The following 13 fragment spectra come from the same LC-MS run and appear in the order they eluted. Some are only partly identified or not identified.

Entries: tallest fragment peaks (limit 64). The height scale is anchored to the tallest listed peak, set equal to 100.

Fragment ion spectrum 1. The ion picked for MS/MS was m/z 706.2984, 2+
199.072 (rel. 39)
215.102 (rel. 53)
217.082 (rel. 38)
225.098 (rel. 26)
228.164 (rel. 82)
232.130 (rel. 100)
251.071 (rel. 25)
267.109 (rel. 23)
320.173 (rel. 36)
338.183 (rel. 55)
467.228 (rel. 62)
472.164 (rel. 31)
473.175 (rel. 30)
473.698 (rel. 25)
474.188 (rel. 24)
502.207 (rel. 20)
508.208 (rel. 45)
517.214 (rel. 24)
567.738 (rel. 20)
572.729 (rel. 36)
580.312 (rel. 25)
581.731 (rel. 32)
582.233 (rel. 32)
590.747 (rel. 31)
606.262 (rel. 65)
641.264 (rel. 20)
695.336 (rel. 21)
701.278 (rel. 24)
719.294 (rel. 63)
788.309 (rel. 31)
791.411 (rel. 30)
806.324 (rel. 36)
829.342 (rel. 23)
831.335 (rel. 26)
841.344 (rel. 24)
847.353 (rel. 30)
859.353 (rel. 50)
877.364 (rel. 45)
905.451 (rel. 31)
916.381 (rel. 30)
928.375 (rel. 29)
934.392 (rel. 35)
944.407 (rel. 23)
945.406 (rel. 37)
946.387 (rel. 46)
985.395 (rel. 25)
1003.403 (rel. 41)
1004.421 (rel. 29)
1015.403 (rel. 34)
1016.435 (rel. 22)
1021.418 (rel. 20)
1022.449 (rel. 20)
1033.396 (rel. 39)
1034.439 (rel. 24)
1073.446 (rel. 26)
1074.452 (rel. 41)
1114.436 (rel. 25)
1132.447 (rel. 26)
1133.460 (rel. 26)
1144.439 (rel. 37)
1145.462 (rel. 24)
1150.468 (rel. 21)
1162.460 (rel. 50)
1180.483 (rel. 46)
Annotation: 232.130 (y2), 606.262 (y6), 338.183 (b3), 467.228 (b4), 580.312 (b5), 719.294 (b6), 806.324 (b7), 877.364 (b8), 1180.483 (b11), 590.747 (b11^2+), 215.102 (y2-NH3), 320.173 (b3-H2O), 701.278 (b6-H2O), 788.309 (b7-H2O), 859.353 (b8-H2O), 946.387 (b9-H2O), 473.698 (b9-H2O^2+), 517.214 (b10-H2O^2+), 1162.460 (b11-H2O), 581.731 (b11-H2O^2+), 199.072 (int(SE-H2O)), 217.082 (int(SE)), 225.098 (int(SH)), 267.109 (int(HE)), 582.233 (b11-H2O^2+ isotope)
Possible identities: {"ISHELDSASSEVN and an aluminium ion in place of three protons (+23.958 Da), position not fixed by the fragments": "90%"}
Protein's organism: Homo sapiens

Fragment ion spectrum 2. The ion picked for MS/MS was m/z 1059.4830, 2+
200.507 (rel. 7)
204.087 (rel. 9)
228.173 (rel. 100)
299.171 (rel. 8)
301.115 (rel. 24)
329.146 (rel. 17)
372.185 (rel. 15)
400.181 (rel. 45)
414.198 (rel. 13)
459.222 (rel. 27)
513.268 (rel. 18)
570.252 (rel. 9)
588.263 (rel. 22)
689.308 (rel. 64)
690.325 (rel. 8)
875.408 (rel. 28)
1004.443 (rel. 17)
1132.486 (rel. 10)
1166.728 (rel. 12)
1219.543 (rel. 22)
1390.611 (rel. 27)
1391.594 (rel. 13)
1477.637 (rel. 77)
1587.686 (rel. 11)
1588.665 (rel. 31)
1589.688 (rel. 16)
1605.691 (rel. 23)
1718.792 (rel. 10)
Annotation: 459.222 (y4), 588.263 (y5), 689.308 (y6), 875.408 (y8), 1004.443 (y9), 1219.543 (y11), 1390.611 (y13), 1477.637 (y14), 1605.691 (y15), 1718.792 (y16), 329.146 (b3), 400.181 (b4), 513.268 (b5), 570.252 (y5-H2O), 1587.686 (y15-H2O), 1588.665 (y15-NH3), 372.185 (a4), 299.171 (int(NAL)), 301.115 (int(DNA)), 414.198 (int(DNAL))
Possible identities: {"VDNALQSGNSQESVTEQD[Dehydrated]SK": "55%", "VDNALQSGNSQESVTEQDS[Dehydrated]K": "25%", "another sequence or form": "20%"}
The peaks do not settle the modification site.

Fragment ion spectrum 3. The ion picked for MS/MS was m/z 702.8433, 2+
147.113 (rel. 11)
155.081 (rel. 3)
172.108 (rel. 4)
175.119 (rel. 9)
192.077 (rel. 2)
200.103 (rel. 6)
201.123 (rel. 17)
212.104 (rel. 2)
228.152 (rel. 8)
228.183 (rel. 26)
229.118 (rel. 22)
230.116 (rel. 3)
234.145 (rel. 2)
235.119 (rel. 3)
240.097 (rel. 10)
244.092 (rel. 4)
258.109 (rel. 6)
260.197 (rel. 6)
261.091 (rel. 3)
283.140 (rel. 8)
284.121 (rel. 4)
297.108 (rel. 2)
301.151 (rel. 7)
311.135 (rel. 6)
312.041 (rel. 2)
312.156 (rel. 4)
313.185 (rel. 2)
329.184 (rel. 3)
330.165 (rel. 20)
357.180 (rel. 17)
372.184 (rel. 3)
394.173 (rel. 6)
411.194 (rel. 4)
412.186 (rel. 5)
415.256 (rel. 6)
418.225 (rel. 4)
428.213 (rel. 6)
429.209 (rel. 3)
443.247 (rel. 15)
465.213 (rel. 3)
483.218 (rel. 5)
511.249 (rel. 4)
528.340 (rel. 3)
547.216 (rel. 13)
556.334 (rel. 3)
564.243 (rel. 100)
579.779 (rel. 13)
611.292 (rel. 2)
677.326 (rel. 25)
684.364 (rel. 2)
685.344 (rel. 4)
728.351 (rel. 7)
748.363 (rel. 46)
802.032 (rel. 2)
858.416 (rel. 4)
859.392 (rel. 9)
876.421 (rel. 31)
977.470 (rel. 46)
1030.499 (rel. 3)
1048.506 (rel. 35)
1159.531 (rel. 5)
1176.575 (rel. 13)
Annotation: 175.119 (y1), 564.243 (y4), 677.326 (y5), 748.363 (y6), 876.421 (y7), 977.470 (y8), 1048.506 (y9), 1176.575 (y10), 229.118 (b2), 428.213 (b4), 728.351 (b7), 547.216 (y4-NH3), 684.364 (y6-CH4SO), 858.416 (y7-H2O), 859.392 (y7-NH3), 1030.499 (y9-H2O), 1159.531 (y10-NH3), 579.779 (y10-H2O^2+), 511.249 (b5-H2O), 201.123 (a2), 329.184 (a3), 172.108 (int(QA-CO)), 200.103 (int(QA)), 240.097 (int(EQ-H2O)), 258.109 (int(EQ)), 261.091 (int(P[Oxidation]M[Oxidation])), 283.140 (int(QAT-H2O)), 301.151 (int(QAT)), 313.185 (int(QAI)), 372.184 (int(ATQA)), 429.209 (int(QATQ))
Possible identities: {"VEQATQAIP[Oxidation]M[Oxidation]ER": "75%", "another sequence or form": "25%"}

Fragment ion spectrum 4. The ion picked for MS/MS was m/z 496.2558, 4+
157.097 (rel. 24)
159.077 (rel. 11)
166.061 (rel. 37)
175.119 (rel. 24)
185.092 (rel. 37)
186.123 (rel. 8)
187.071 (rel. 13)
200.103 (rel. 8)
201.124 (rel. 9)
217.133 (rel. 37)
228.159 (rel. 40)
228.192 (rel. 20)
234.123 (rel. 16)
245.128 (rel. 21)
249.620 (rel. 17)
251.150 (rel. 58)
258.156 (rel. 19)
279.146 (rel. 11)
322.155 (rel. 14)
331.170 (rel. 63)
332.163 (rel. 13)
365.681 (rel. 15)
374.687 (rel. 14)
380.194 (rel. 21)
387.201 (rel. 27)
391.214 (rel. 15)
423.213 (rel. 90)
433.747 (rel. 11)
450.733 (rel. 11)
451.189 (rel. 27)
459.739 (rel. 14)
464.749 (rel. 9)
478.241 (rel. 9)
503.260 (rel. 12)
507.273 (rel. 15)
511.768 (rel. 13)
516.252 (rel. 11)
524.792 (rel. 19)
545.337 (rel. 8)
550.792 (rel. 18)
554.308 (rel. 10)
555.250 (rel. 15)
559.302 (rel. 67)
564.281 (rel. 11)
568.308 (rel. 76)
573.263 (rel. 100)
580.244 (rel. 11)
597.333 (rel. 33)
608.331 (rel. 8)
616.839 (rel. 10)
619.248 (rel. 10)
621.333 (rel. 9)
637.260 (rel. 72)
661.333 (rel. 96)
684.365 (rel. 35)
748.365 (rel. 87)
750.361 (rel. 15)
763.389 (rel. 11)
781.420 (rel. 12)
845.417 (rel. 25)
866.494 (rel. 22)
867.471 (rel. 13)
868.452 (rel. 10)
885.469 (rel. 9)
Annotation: 175.119 (y1), 322.155 (y2), 451.189 (y3), 580.244 (y4), 637.260 (y5), 251.150 (b2), 380.194 (b3), 621.333 (b5), 524.792 (b8^2+), 568.308 (b9^2+), 616.839 (b10^2+), 258.156 (y2-CH4SO), 387.201 (y3-CH4SO), 573.263 (y5-CH4SO), 619.248 (y5-H2O), 459.739 (b7-NH3^2+), 559.302 (b9-H2O^2+), 608.331 (b10-NH3^2+)
Possible identities: {"LHELQEK[Carbamidomethyl]LSPLGEEM[Oxidation]R": "70%", "LHELQE[Carbamidomethyl]KLSPLGEEM[Oxidation]R": "5%", "another sequence or form": "25%"}
The peaks do not settle the modification site.

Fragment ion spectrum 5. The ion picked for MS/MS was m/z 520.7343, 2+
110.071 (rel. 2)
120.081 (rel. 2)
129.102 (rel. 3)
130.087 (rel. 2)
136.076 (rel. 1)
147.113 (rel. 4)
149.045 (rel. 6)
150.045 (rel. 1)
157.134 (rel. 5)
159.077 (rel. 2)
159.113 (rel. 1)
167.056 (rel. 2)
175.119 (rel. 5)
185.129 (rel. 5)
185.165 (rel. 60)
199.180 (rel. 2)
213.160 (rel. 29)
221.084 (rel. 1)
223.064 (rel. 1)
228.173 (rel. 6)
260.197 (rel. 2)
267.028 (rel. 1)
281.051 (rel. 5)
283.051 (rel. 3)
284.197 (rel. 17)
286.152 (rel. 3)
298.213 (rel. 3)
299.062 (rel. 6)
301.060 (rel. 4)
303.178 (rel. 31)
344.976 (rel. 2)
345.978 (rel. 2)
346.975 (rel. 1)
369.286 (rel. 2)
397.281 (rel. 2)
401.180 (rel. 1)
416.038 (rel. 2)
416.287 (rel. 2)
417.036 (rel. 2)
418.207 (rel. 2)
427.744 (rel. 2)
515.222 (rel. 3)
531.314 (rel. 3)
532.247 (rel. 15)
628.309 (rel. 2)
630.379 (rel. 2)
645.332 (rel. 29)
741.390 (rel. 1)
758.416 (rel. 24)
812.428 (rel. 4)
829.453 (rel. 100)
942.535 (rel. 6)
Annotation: 147.113 (y1), 260.197 (y2), 416.287 (y4), 531.314 (y5), 630.379 (y6), 267.028 (b2), 129.102 (y1-H2O), 130.087 (y1-NH3)
Possible identities: {"DC[Trioxidation]GSVDGVIK": "40%", "another sequence or form": "60%"}

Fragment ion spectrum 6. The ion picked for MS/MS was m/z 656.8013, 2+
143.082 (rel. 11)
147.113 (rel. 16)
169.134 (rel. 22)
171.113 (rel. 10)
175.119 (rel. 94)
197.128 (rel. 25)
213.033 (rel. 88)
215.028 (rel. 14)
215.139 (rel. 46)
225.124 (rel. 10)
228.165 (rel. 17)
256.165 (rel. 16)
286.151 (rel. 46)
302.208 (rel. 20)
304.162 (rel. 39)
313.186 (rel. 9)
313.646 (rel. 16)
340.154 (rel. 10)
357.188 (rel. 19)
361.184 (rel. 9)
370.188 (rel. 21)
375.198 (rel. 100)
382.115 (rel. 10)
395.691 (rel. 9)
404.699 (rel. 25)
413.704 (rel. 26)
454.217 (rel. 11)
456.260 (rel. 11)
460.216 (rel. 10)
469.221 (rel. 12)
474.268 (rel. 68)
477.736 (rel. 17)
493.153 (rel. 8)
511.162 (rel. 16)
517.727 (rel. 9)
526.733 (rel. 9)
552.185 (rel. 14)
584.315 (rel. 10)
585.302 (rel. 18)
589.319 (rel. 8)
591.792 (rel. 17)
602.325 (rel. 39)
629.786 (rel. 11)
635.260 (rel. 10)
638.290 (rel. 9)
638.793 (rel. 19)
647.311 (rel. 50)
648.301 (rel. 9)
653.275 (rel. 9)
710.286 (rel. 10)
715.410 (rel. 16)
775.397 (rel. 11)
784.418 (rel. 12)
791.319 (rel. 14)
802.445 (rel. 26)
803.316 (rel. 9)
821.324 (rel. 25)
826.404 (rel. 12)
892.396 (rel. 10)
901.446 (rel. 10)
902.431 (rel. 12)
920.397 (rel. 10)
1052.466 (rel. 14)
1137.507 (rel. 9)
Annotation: 175.119 (y1), 304.162 (y2), 375.198 (y3), 474.268 (y4), 602.325 (y5), 715.410 (y6), 802.445 (y7), 382.115 (b3), 511.162 (b4), 286.151 (y2-H2O), 357.188 (y3-H2O), 456.260 (y4-H2O), 584.315 (y5-H2O), 585.302 (y5-NH3), 1052.466 (y9-H2O), 526.733 (y9-H2O^2+), 225.124 (b2-H2O), 493.153 (b4-H2O), 821.324 (b7-H2O), 920.397 (b8-H2O), 215.139 (a2), 171.113 (int(VA))
Possible identities: {"ELDESLQVAER with an aluminium ion in place of three protons (+23.958 Da) (unlocalised)": "90%"}
Protein's organism: Homo sapiens

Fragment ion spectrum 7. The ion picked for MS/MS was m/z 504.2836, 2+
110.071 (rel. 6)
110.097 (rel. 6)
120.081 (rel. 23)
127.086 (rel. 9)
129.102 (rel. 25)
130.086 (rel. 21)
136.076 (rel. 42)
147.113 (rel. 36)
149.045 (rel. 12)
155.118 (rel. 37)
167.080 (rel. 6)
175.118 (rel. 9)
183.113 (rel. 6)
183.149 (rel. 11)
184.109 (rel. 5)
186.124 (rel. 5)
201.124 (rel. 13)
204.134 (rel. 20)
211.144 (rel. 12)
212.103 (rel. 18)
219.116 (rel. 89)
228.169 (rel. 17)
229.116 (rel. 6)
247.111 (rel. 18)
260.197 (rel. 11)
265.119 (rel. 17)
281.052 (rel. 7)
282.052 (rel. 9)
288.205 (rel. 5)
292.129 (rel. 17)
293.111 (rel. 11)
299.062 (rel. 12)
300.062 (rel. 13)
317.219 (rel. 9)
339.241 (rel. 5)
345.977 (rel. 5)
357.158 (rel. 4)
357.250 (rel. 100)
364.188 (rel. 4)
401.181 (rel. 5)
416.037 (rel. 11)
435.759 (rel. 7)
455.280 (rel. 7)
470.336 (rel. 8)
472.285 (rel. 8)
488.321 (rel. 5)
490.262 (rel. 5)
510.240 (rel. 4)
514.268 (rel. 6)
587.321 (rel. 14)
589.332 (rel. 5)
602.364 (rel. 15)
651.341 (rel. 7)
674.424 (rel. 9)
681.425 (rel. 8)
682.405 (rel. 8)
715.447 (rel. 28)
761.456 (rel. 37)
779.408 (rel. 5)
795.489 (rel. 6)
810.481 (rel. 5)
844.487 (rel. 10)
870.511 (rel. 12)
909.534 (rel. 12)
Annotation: 147.113 (y1), 260.197 (y2), 357.250 (y3), 470.336 (y4), 674.424 (y6), 761.456 (y7), 247.111 (b2), 129.102 (y1-H2O), 130.086 (y1-NH3), 339.241 (y3-H2O), 183.113 (b2-CH4SO), 587.321 (b6-CH4SO), 219.116 (a2), 472.285 (precursor-CH4SO^2+), 292.129 (int(SGF)), 120.081 (immonium F)
Possible identities: {"M[Oxidation]VSGFIPLK": "99%"}
Modifications: oxidation on M1
Elemental formula: C47H78N10O12S
Monoisotopic mass: 1006.5521 Da
Error: +0.5 ppm

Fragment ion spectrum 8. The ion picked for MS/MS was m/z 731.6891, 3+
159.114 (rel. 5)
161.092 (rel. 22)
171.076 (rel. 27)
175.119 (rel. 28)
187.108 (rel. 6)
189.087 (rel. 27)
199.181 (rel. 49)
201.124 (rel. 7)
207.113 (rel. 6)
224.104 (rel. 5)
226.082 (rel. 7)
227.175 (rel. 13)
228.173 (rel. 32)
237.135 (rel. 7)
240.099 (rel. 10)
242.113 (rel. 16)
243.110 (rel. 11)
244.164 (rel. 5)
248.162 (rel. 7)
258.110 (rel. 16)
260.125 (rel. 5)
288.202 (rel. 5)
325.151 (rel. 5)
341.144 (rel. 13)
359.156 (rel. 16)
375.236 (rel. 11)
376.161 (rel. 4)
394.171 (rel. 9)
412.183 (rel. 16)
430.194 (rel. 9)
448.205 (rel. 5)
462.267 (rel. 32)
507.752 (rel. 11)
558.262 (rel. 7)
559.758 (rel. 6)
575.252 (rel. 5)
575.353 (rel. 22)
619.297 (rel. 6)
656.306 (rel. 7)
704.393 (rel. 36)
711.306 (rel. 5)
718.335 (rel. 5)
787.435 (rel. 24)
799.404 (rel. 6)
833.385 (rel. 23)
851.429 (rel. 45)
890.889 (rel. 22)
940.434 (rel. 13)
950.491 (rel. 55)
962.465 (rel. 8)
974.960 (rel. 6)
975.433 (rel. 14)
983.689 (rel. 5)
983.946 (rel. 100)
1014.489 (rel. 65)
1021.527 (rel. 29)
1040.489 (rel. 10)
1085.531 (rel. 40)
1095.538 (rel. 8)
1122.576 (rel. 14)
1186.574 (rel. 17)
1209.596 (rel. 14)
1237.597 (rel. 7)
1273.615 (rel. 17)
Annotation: 175.119 (y1), 288.202 (y2), 375.236 (y3), 462.267 (y4), 575.353 (y5), 704.393 (y6), 851.429 (y7), 1014.489 (y8), 507.752 (y8^2+), 1085.531 (y9), 1186.574 (y10), 1273.615 (y11), 201.124 (b2), 787.435 (y7-CH4SO), 950.491 (y8-CH4SO), 1021.527 (y9-CH4SO), 1122.576 (y10-CH4SO), 242.113 (int(STA-H2O)), 260.125 (int(STA))
Possible identities: {"VTITADESTSTAYM[Oxidation]ELSSLR with an M+2 precursor": "98%"}
Modifications: oxidation on M14
Elemental formula: C91H151N23O37S
Monoisotopic mass: 2190.0362 Da
Protein's organism: Homo sapiens

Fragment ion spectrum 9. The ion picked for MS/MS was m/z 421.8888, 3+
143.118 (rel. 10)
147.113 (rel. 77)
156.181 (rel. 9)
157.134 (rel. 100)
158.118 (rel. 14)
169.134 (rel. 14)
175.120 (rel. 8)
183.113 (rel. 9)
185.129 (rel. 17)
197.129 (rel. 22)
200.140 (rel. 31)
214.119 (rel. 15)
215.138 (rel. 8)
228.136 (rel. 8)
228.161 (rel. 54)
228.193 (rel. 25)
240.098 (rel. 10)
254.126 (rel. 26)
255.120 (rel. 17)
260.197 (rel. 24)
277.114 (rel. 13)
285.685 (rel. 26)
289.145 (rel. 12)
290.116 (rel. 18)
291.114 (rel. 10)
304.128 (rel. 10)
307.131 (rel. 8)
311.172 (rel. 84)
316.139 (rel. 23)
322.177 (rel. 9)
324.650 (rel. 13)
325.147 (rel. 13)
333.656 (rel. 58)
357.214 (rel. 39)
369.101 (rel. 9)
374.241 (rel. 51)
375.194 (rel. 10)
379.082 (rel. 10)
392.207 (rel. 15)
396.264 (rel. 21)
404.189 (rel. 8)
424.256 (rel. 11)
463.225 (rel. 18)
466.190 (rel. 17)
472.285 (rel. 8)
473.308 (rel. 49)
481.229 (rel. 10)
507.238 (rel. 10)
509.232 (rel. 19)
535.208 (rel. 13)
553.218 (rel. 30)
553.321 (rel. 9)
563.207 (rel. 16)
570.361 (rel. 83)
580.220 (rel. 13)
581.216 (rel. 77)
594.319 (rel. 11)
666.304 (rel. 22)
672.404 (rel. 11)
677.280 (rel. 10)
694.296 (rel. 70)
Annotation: 147.113 (y1), 260.197 (y2), 374.241 (y3), 473.308 (y4), 570.361 (y5), 285.685 (y5^2+), 185.129 (b2), 466.190 (b4), 581.216 (b5), 694.296 (b6), 357.214 (y3-NH3), 563.207 (b5-H2O), 677.280 (b6-NH3), 157.134 (a2), 553.218 (a5), 666.304 (a6), 169.134 (int(PV-CO)), 197.129 (int(PV)), 200.140 (int(NI-CO)), 214.119 (int(VN)), 228.136 (int(NI)), 311.172 (int(PVN)), 424.256 (int(LPVN))
Possible identities: {"ALEQDLPVNIK with an aluminium ion in place of three protons (+23.958 Da); the site is not settled": "90%"}
Protein's organism: Homo sapiens

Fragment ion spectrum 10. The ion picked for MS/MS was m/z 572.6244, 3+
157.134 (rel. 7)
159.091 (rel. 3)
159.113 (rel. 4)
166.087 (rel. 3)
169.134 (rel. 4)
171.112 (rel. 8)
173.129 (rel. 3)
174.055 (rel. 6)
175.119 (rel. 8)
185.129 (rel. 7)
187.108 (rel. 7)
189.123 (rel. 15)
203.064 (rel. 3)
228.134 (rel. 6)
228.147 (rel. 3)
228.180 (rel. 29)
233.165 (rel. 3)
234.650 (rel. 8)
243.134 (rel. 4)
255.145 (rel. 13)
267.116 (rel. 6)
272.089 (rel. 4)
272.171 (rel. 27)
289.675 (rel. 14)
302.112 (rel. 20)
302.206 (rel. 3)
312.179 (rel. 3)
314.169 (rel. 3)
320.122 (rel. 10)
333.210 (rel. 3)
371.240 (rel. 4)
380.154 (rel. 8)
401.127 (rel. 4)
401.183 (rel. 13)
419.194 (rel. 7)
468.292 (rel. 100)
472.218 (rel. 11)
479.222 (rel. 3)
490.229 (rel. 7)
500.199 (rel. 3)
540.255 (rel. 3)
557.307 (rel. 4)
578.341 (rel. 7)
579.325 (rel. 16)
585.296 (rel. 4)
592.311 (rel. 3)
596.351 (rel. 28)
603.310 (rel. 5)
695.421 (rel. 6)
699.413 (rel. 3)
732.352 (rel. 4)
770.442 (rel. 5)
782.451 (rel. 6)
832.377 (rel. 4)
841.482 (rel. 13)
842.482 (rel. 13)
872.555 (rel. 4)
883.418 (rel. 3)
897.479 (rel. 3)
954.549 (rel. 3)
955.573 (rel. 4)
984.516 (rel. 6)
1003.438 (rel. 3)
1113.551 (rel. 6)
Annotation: 175.119 (y1), 272.171 (y2), 371.240 (y3), 468.292 (y4), 234.650 (y4^2+), 596.351 (y5), 695.421 (y6), 782.451 (y7), 897.479 (y8), 984.516 (y9), 1113.551 (y10), 320.122 (b2), 419.194 (b3), 490.229 (b4), 603.310 (b5), 732.352 (b6), 255.145 (y2-NH3), 579.325 (y5-NH3), 302.112 (b2-H2O), 401.183 (b3-H2O), 472.218 (b4-H2O), 585.296 (b5-H2O), 1003.438 (b9-H2O), 157.134 (int(AI-CO)), 159.113 (int(SV-CO)), 171.112 (int(VA)), 185.129 (int(AI)), 187.108 (int(SV)), 203.064 (int(SD)), 228.134 (int(VQ)), 243.134 (int(IE)), 314.169 (int(AIE)), 159.091 (immonium W)
Possible identities: {"EW[Trp->Kynurenin]VAIESDSVQPVPR": "90%"}
Modifications: oxidation to kynurenine on W2
Elemental formula: C75H118N20O26
Monoisotopic mass: 1714.8526 Da
Error: -0.7 ppm
Protein's organism: Homo sapiens

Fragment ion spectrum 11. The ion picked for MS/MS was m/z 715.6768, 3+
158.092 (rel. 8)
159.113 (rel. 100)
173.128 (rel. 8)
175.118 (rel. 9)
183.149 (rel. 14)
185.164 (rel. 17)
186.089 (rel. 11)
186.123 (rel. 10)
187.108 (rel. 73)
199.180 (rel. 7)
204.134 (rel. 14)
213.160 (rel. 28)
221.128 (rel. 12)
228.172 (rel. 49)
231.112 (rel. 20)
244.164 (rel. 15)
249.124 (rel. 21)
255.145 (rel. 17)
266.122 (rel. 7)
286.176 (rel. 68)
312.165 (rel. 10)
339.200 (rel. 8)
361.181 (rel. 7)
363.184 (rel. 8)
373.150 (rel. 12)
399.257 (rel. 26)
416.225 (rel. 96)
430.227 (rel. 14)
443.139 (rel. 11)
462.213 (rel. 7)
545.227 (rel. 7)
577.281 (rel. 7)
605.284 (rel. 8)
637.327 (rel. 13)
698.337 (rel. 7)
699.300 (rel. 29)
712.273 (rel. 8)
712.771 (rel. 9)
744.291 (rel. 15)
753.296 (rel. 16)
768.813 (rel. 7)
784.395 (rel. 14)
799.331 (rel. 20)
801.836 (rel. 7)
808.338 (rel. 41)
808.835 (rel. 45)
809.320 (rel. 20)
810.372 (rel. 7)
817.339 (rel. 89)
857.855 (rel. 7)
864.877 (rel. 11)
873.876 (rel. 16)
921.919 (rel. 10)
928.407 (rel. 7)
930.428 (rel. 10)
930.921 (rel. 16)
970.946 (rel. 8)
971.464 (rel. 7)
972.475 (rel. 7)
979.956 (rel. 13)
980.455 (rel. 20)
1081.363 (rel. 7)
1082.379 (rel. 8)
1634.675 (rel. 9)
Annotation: 605.284 (y5), 928.407 (y8), 712.273 (y13^2+), 768.813 (y14^2+), 817.339 (y15^2+), 873.876 (y16^2+), 930.428 (y17^2+), 979.956 (y18^2+), 187.108 (b2), 286.176 (b3), 399.257 (b4), 808.338 (y15-H2O^2+), 808.835 (y15-NH3^2+), 864.877 (y16-H2O^2+), 921.919 (y17-NH3^2+), 970.946 (y18-H2O^2+), 971.464 (y18-NH3^2+), 159.113 (a2), 185.164 (int(VL-CO)), 213.160 (int(VL)), 339.200 (int(PLGA)), 712.771 (y13^2+ isotope), 930.921 (y17^2+ isotope), 980.455 (y18^2+ isotope)
Possible identities: {"SVVLIPLGAVDDGEHSQNEK with a calcium ion in place of two protons (+37.947 Da); the site is not settled": "40%", "another sequence or form": "60%"}

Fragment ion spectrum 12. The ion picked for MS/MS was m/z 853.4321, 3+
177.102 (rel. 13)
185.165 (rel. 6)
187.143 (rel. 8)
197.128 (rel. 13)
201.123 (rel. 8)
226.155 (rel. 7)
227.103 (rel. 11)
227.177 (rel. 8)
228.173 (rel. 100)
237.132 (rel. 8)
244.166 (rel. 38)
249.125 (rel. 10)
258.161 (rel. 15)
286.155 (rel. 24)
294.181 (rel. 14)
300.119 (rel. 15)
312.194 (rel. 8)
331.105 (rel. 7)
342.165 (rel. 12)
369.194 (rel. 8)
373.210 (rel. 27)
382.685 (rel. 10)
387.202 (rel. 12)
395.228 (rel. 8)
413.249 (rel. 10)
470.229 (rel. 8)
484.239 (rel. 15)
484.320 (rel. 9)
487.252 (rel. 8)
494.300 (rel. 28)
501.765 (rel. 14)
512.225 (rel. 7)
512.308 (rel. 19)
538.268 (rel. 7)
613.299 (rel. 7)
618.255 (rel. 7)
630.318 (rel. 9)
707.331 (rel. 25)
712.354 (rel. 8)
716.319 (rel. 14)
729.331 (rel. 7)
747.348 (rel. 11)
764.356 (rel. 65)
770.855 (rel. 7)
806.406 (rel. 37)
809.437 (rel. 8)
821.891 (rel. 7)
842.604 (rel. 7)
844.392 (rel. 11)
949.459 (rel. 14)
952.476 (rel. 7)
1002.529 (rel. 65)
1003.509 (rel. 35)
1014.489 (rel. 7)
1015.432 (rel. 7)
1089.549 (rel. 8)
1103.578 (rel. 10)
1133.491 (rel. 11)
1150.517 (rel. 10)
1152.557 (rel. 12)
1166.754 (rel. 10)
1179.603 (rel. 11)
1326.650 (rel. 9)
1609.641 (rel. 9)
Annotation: 373.210 (y3), 487.252 (y4), 707.331 (y6), 806.406 (y7), 1002.529 (y9), 501.765 (y9^2+), 1103.578 (y10), 286.155 (b2), 387.202 (b3), 1179.603 (b10), 1326.650 (b11), 470.229 (y4-NH3), 369.194 (b3-H2O), 258.161 (a2)
Possible identities: {"VWTIVSHDLQM[Oxidation]QTPVVGYNPEK with an M+1 precursor": "85%", "VWTIVSHDLQM[Oxidation]QTPVVGYNEPK with an M+1 precursor": "5%"}
Two adjacent residues could be the other way round.
Modifications: oxidation on M11
Elemental formula: C115H177N29O35S
Monoisotopic mass: 2556.2683 Da
Protein's organism: Homo sapiens

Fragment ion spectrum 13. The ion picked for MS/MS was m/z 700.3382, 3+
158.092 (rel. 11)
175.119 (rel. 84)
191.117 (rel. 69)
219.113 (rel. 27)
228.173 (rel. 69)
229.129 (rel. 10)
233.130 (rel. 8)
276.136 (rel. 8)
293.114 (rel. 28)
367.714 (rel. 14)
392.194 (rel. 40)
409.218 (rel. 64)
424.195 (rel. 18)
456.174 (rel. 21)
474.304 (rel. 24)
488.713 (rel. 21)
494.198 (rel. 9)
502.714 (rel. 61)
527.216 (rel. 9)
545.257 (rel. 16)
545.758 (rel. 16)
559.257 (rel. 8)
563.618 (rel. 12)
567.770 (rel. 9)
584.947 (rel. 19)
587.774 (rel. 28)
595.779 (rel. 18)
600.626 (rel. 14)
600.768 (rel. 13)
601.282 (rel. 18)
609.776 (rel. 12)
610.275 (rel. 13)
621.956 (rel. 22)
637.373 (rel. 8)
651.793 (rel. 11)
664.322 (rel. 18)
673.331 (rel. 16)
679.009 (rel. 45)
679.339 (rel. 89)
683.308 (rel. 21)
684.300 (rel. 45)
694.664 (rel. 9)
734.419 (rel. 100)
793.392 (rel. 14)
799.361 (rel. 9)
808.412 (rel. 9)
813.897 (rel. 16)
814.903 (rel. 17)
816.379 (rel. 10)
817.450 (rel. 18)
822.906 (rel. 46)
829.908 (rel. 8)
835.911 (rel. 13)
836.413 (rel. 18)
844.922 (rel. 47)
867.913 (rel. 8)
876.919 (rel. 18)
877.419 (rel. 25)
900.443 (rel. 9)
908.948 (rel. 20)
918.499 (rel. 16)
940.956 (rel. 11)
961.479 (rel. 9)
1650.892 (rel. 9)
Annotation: 175.119 (y1), 474.304 (y4), 637.373 (y5), 734.419 (y6), 367.714 (y6^2+), 876.919 (y14^2+), 940.956 (y15^2+), 219.113 (b2), 158.092 (y1-NH3), 918.499 (y8-CH4SO), 844.922 (y14-CH4SO^2+), 867.913 (y14-H2O^2+), 191.117 (a2), 679.009 (precursor-CH4SO^3+), 694.664 (precursor-NH3^3+), 392.194 (int(PFF)), 679.339 (precursor-CH4SO^3+ isotope), 877.419 (y14^2+ isotope)
Possible identities: {"AFQPFFVELTM[Oxidation]PYSVIR + a potassium ion in place of a proton (+37.956 Da) (site open)": "40%", "another sequence or form": "60%"}

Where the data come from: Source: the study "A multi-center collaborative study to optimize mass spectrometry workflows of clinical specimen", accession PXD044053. The material is from Homo sapiens. Round-robin benchmarking of clinical proteomics workflows: six laboratories analysed the same pooled human plasma and cerebrospinal fluid samples with their own best-practice sample preparation and LC-MS setups, in two rounds before and after sharing protocols. Workflows were compared for identifications, data completeness, retention time and quantitative precision, and inter-laboratory reproducibility. Enzyme used for proteolysis: trypsin. Tandem mass spectra were obtained by HCD.